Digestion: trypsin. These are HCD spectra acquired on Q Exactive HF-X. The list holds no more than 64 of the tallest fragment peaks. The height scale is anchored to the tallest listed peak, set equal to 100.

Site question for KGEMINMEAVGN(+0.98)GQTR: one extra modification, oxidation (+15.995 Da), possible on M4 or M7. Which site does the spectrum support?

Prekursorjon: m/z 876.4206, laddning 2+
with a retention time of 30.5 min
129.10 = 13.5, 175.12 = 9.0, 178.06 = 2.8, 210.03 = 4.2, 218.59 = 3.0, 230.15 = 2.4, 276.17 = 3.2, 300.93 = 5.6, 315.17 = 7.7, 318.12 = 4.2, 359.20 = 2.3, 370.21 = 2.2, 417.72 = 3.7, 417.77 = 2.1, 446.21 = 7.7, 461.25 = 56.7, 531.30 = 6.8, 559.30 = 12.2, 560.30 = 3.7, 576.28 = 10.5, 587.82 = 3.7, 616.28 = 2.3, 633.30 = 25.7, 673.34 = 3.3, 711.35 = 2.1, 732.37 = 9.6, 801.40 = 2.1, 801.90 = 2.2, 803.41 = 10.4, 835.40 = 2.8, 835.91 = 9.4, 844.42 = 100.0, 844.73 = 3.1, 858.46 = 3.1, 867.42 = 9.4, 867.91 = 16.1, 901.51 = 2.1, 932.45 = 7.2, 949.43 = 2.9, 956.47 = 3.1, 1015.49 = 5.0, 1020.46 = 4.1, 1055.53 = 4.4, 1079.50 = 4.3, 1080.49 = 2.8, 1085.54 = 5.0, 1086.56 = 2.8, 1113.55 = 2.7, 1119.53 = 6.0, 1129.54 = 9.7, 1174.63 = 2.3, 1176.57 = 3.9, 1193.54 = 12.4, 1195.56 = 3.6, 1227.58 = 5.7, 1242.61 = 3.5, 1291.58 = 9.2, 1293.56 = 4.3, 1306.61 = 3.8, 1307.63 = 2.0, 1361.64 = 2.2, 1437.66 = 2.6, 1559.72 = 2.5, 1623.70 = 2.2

Checked against b4 at 446.21, b5 at 559.30 and y11 at 1193.54: M7 fits, no fit for M4. The modification sits at M7, so the peptide is KGEMINM(+15.99)EAVGN(+0.98)GQTR.

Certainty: confident
Peak identities:
175.12  y1
276.17  y2
461.25  y4
576.28  y5
633.30  y6
732.37  y7
803.41  y8
932.45  y9
1079.50  y10
1193.54  y11
1306.61  y12
1437.66  y13
1623.70  y15
315.17  b3
446.21  b4
559.30  b5
673.34  b6
949.43  b8
1020.46  b9
1119.53  b10
1176.57  b11
1291.58  b12
616.28  y6-NH3
1015.49  y10-CH4SO
1129.54  y11-CH4SO
956.47  b9-CH4SO
1055.53  b10-CH4SO
1227.58  b12-CH4SO
1559.72  b15-H2O
531.30  a5
844.42  prec-CH4SO²⁺
867.42  prec-H2O²⁺
867.91  prec-NH3²⁺
318.12  GEM internal